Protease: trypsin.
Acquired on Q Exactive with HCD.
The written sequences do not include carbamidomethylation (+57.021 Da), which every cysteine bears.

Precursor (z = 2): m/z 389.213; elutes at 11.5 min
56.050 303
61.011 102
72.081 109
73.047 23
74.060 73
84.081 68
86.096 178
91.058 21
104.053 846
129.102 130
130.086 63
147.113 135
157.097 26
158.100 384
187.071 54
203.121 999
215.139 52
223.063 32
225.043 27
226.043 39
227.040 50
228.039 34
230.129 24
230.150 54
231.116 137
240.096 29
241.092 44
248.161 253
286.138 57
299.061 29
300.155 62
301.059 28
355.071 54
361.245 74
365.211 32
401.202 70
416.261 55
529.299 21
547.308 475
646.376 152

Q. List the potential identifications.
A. MVGEITK
Estimated confidence: very strong, 98%

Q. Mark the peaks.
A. 147.113 (y1 +K); 248.161 (y2 +T); 361.245 (y3 +I); 547.308 (y5 +GE); 646.376 (y6 +V); 231.116 (b2 +MV); 129.102 (y1-H2O); 130.086 (y1-NH3); 230.150 (y2-H2O); 529.299 (y5-H2O); 203.121 (a2); 157.097 (int. VG); 187.071 (int. GE); 215.139 (int. IT); 286.138 (int. VGE); 300.155 (int. GEI); 401.202 (int. GEIT); 72.081 (imm V); 74.060 (imm T); 84.081 (imm K-NH3); 86.096 (imm L/I); 104.053 (imm M)

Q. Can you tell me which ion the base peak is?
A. m/z 203.121 = a2; the first 2 residues (MV), charge 1+, minus CO.

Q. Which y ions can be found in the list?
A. y1, y2, y3, y5 and y6.

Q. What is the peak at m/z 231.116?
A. The ion at m/z 231.116 is b2, corresponding to the first 2 residues (MV), charge 1+.